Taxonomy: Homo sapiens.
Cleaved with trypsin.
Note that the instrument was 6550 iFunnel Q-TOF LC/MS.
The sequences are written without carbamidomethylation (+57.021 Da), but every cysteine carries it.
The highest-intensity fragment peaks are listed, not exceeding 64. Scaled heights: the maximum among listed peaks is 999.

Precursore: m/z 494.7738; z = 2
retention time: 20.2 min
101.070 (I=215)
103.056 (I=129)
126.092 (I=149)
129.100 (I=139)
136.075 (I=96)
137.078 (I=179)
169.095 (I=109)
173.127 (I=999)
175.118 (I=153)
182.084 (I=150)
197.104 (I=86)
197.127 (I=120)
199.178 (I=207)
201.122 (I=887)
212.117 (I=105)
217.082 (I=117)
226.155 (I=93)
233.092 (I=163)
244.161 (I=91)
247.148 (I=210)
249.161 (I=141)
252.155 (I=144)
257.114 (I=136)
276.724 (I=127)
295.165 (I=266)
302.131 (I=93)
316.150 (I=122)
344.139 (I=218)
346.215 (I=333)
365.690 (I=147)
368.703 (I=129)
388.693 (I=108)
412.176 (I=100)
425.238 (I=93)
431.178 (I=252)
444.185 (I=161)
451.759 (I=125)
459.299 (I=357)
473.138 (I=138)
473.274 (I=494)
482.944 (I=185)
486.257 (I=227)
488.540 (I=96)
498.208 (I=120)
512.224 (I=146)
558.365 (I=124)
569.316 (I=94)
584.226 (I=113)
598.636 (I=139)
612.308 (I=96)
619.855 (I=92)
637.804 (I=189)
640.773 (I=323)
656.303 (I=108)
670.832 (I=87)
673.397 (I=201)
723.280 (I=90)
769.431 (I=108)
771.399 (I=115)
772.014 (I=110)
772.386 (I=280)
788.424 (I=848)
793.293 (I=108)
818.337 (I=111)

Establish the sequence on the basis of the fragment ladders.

The neutral mass calculated from the precursor m/z 494.7738 and charge 2+ is 987.533 Da.

y series, read from the C-terminus, starting from water plus a proton (19.018):
y1 175.118: +156.100 = R
y2 346.215: +171.097 = K(+43.01)
y3 459.299: +113.084 = L/I
y4 558.365: +99.066 = V
y5 673.397: +115.032 = D
y6 788.424: +115.027 = D
MH+ minus the last y ion: 200.12 = a gap (could be L/I + S, or T + V, in either order)

b series, read from the N-terminus, beginning at a proton (1.007):
b2 201.122: +200.115 = a gap (could be L/I + S, or T + V, in either order)
b3 316.150: +115.028 = D
b4 431.178: +115.028 = D

Together the steps give <200.115>DDVLK[+43.0058]R, with each open stretch written as its mass. I and L are not distinguished.

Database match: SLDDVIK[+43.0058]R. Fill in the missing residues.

SL weighs 200.116, for the gap of 200.115.
Whole peptide: calculated 987.535 Da, measured 987.533.

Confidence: highly likely
Annotation: 173.127 is a(2); 175.118 is y(1); 201.122 is b(2); 316.150 is b(3); 346.215 is y(2); 431.178 is b(4); 459.299 is y(3); 486.257 is prec-NH3(2+); 512.224 is b(5)-H2O; 558.365 is y(4); 673.397 is y(5); 771.399 is y(6)-NH3; 788.424 is y(6)